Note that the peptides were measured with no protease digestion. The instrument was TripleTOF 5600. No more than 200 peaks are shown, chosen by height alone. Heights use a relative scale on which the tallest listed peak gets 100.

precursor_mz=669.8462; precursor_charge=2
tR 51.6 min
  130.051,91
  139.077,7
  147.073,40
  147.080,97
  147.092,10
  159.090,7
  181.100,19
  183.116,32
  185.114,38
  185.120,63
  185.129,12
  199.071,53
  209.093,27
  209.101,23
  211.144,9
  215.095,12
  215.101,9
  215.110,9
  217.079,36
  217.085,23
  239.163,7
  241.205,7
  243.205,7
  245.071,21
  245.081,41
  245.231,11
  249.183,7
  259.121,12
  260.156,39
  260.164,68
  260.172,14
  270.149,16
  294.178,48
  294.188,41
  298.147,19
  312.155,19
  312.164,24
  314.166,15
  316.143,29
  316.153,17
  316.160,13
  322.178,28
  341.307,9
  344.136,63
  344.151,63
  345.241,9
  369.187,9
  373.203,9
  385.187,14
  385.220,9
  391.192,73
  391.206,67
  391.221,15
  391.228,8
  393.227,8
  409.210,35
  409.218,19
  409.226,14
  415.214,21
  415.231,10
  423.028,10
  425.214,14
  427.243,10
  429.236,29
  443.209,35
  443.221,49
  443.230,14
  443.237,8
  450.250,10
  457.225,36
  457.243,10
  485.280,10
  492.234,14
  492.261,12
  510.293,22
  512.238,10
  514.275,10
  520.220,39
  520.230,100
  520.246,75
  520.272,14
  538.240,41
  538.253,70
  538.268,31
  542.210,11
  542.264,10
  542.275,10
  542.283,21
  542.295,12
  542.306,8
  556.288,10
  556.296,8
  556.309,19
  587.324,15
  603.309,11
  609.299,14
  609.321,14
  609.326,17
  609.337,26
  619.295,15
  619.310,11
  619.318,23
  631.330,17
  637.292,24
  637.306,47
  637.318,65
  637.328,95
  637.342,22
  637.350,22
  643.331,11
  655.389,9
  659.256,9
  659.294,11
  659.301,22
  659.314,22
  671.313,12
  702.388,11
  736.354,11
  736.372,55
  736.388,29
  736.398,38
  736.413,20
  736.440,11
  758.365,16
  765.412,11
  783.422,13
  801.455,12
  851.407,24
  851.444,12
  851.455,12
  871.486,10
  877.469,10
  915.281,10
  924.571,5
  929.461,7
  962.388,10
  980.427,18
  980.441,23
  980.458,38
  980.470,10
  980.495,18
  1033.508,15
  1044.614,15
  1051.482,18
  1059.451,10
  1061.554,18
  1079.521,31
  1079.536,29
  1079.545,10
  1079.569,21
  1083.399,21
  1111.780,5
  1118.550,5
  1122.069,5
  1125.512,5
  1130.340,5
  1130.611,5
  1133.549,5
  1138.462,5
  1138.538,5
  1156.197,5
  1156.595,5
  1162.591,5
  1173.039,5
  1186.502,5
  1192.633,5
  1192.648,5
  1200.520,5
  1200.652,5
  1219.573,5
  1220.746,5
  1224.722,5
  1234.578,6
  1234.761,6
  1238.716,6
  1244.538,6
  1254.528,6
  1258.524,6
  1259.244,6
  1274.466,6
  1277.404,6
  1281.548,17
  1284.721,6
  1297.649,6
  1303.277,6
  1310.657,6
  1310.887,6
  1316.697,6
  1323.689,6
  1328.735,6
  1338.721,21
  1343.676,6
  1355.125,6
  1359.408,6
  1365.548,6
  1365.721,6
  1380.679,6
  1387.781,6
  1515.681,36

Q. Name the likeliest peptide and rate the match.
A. [Gln->pyro-Glu]-QPISEVVDEVIQ
Assignment confidence: 0.99

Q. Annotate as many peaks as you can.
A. 130.05 y_1-NH3, 520.25 b_5-H2O, 391.19 b_4-H2O, 538.25 b_5, 260.16 y_2, 637.32 b_6, 294.18 a_3, 980.46 b_9, 409.21 b_4, 1079.52 b_10, 736.39 b_7, 429.24 ISEV internal, 322.18 b_3, 209.09 b_2, 851.41 b_8, 619.32 b_6-H2O, 181.10 a_2, 609.33 a_6, 316.15 SEV internal, 783.42 y_7-H2O, 603.31 y_5, 1130.61 y_10

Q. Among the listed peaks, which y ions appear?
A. y2, y5 and y10.

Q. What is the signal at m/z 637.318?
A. m/z: 637.318 | Ion: b_6 | Description: the first 6 residues (QPISEV), charge 1+

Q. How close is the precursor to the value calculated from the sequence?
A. The m/z should be 669.8430 in theory, so the error is +4.8 ppm.

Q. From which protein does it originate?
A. Actin-related protein 3 (ACTR3, P61158), residues 294 to 305.